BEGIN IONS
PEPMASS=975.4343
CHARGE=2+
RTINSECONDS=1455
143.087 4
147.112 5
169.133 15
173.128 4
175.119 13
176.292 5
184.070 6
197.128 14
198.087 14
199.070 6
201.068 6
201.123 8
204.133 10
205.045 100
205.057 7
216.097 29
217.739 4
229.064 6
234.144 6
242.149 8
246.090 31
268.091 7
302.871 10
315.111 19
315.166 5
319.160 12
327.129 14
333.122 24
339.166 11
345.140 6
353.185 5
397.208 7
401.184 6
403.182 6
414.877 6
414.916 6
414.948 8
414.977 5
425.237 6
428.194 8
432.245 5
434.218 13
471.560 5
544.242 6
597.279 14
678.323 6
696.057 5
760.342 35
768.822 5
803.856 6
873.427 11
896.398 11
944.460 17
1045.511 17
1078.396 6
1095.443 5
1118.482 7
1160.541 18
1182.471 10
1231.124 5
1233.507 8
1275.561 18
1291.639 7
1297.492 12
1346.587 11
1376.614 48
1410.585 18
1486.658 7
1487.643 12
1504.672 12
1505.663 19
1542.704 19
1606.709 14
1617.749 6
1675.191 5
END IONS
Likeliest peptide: no reliable match

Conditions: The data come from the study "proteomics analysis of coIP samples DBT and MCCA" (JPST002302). The sample material stems from Mus musculus. Sample details: genotype: wild type; treatment: IgG control pull-down. Cleavage enzyme: trypsin. Instrument used: Q Exactive. Fragmentation used: HCD.